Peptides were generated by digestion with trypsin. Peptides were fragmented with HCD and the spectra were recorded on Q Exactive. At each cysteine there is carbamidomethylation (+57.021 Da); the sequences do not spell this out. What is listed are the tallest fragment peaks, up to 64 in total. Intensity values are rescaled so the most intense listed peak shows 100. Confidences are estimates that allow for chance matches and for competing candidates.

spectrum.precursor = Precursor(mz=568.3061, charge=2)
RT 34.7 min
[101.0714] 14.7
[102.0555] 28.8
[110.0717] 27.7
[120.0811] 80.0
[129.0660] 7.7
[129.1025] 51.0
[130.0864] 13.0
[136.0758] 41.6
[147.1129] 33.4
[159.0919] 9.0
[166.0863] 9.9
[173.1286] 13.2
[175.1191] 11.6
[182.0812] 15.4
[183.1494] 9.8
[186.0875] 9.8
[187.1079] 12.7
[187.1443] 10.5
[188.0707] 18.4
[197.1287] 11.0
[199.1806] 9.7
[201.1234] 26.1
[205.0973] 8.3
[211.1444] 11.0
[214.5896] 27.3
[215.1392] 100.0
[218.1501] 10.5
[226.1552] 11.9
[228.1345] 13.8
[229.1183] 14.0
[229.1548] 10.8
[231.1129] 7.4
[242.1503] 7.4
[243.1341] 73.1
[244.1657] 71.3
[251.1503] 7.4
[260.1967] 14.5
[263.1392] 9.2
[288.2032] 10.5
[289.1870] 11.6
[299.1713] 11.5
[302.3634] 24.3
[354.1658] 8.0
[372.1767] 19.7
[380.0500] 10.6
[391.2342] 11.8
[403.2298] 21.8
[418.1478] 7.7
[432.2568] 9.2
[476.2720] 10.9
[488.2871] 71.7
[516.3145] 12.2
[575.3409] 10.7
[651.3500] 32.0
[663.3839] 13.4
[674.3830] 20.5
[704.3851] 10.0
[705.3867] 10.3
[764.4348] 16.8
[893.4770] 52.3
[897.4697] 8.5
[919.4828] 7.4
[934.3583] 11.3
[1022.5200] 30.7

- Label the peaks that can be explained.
  * 102.0555 = imm(E)
* 120.0811 = imm(F)
* 129.1025 = y1-18
* 130.0864 = y1-17
* 136.0758 = imm(Y)
* 147.1129 = y1
* 215.1392 = a2
* 226.1552 = y2-18
* 243.1341 = b2
* 244.1657 = y2
* 354.1658 = b3-18
* 372.1767 = b3
* 391.2342 = y3
* 488.2871 = y4
* 651.3500 = y5
* 764.4348 = y6
* 893.4770 = y7
* 1022.5200 = y8

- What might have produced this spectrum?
  IEQ[+0.9840]LYPFPK [99%]

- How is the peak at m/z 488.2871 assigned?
  m/z 488.2871 is due to y4, that is, the last 4 residues (PFPK), charge 1+.